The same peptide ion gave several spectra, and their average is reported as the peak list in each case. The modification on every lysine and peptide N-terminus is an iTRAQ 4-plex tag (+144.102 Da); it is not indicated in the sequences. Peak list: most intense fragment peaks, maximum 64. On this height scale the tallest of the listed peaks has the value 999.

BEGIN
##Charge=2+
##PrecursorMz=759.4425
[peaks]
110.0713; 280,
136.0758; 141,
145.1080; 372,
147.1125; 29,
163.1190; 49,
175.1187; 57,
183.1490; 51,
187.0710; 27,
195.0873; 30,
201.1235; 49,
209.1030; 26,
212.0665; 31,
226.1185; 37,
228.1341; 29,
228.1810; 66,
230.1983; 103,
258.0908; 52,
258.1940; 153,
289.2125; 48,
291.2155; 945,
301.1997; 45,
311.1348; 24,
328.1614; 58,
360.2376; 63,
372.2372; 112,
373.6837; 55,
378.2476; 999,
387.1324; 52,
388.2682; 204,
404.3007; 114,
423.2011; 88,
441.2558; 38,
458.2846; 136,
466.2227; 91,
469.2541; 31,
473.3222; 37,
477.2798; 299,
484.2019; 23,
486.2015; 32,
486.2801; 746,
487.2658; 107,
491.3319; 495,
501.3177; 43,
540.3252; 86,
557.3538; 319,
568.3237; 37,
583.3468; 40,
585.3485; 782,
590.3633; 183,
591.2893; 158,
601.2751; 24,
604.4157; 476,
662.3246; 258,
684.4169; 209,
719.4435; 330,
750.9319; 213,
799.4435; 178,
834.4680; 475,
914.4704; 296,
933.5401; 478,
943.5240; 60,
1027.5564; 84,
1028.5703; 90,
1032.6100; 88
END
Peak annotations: y1 = 291.22 | y2 = 378.25 | y3 = 491.33 | y4 = 604.42 | y5 = 719.44 | y6 = 834.47 | y7 = 933.54 | y8 = 1032.61 | b1 = 258.19 | b2 = 372.24 | b3 = 486.28 | b4 = 585.35 | b5 = 684.42 | b6 = 799.44 | b7 = 914.47 | b8 = 1027.56 | y2-H2O = 360.24 | y3-H2O = 473.32 | b3-NH3 = 469.25 | b4-NH3 = 568.32 | a1 = 230.20 | a3 = 458.28 | a4 = 557.35 | p-NH3++ = 750.93 | IS internal = 201.12 | NNV internal = 328.16 | whole tag = 145.11 | b8 iso1 = 1028.57
Best hit: INNVVDDIISK
Assignment confidence: firm, 99%
Elemental formula: C61[13C]6H116N16[15N]2O21
Order not shown by the fragments: none

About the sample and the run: The sample was prepared from Plasmodium falciparum. Ions fragmented via HCD.